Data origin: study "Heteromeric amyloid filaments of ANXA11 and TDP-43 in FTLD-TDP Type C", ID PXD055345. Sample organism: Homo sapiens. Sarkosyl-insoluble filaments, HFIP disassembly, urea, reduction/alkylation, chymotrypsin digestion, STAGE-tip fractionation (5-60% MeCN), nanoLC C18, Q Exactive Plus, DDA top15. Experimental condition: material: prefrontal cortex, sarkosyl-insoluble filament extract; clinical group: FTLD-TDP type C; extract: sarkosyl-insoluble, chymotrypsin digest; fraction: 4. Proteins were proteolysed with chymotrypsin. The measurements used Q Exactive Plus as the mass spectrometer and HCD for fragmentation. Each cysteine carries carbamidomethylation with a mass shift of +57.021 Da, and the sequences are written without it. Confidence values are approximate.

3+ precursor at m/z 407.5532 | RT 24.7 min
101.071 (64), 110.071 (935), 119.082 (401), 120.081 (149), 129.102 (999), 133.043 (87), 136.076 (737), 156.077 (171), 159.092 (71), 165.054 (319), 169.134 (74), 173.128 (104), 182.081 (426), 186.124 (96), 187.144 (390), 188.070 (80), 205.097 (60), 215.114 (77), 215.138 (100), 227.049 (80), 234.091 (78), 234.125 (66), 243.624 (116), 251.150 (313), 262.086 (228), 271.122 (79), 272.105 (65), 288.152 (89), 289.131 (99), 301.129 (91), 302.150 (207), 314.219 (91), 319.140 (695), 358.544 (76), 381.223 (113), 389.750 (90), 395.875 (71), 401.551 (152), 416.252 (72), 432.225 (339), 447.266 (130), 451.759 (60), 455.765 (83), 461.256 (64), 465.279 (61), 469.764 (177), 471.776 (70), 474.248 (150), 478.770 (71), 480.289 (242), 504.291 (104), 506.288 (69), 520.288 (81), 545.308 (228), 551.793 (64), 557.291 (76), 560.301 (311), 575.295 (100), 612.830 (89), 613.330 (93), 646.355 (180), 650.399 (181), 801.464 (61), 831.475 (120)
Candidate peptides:
1) TCKGKTILHY (firm)
Mods: only the fixed ones; Formula: C54H89N15O15S; Precursor error: -0.5 ppm; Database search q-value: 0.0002; Protein: Alcohol dehydrogenase class-3 (ADH5, P11766); Measured neutral mass: 1219.638 Da
Fragment annotation: 110.071: H immonium | 133.043: C(cam) immonium | 136.076: Y immonium | 182.081: y1+ | 186.124: int. KG | 187.144: int. TI-CO | 215.138: int. TI | 234.091: a2+ | 251.150: int. LH | 262.086: b2+ | 288.152: b5++ | 289.131: int. CK | 301.129: y2-H2O+ | 314.219: int. KGK | 319.140: y2+ | 401.551: p-H2O+++ | 432.225: y3+ | 451.759: b8++ | 465.279: int. TILH | 471.776: y8-NH3++ | 474.248: int. CKGK | 480.289: y8++ | 520.288: b9++ | 545.308: y4+ | 551.793: y9-NH3++ | 557.291: b5-H2O+ | 560.301: y9++ | 575.295: b5+ | 646.355: y5+ | 831.475: y7+